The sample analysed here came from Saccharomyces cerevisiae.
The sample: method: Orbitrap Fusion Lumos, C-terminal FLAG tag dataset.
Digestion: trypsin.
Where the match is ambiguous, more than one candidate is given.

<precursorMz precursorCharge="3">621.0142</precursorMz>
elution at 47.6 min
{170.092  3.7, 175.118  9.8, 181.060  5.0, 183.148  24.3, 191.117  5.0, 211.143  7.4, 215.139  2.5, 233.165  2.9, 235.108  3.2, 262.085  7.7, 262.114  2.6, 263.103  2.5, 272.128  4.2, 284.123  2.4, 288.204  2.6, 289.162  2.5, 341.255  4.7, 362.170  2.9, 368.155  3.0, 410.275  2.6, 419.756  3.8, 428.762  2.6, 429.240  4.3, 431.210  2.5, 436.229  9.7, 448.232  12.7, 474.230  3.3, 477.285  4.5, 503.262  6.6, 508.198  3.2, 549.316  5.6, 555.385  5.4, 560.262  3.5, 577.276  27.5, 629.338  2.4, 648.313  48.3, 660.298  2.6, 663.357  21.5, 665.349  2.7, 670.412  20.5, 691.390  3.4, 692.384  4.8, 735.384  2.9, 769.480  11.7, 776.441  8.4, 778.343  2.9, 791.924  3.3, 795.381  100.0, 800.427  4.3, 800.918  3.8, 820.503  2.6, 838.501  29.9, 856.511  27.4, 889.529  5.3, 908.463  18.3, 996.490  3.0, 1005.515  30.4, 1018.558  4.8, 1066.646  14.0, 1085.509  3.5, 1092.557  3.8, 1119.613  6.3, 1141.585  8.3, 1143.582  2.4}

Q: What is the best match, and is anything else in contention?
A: KLVTIDVSPIFAEC(+57.02)IR
Match confidence: 99%
Next best: none in contention

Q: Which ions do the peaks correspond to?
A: 175.118: y1, 288.204: y2, 448.232: y3, 577.276: y4, 648.313: y5, 795.381: y6, 908.463: y7, 1005.515: y8, 503.262: y8(2+), 1092.557: y9, 341.255: b3, 555.385: b5, 670.412: b6, 769.480: b7, 856.511: b8, 428.762: b8(2+), 477.285: b9(2+), 1066.646: b10, 431.210: y3-NH3, 838.501: b8-H2O, 419.756: b8-H2O(2+), 183.148: internal PI-CO, 211.143: internal PI, 215.139: internal TI

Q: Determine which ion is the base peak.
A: m/z 795.381 is y6: the last 6 residues (FAECIR), charge 1+.

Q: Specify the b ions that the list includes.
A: b3, b5, b6, b7, b8, b9 and b10.

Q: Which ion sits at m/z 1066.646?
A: Identity of m/z 1066.646: b10 - the first 10 residues (KLVTIDVSPI), charge 1+.